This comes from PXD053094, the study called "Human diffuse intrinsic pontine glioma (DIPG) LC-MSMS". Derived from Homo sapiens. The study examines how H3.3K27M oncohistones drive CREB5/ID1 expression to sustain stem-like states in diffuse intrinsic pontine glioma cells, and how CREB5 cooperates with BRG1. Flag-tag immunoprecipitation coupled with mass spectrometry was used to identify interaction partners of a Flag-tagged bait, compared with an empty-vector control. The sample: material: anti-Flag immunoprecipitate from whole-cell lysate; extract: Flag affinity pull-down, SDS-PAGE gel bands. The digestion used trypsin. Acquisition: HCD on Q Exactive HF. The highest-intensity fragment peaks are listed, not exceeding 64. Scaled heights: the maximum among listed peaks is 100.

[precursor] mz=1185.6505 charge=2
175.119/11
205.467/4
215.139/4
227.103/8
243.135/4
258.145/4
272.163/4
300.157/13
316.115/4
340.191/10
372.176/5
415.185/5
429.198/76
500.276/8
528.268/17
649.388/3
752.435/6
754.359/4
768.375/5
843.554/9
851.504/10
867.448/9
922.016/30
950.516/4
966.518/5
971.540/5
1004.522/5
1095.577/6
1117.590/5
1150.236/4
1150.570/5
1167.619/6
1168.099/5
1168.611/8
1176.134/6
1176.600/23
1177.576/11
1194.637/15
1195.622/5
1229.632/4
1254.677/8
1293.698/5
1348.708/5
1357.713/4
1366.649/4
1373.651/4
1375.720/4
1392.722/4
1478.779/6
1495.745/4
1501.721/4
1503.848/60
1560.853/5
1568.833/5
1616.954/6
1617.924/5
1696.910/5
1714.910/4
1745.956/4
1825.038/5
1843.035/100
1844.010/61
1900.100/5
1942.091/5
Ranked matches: {"(+57.02)-IEEVPELPLVVEDKVEGYKK": "75%"}
Observed mass: 2369.286 Da
Explained peaks: 1843.04 y16, 429.20 b3, 1503.85 y13, 922.02 y16^2, 528.27 b4, 1194.64 y10, 300.16 b2, 851.50 y7, 867.45 b7, 227.10 PE internal, 500.28 a4, 1095.58 y9, 752.44 y13^2, 1616.95 y14, 1293.70 y11, 1825.04 y16-18, 1942.09 y17, 971.54 y17^2, 966.52 y8, 754.36 b6, 215.14 EL-28 internal, 1745.96 y15, 243.14 EL internal, 272.16 a2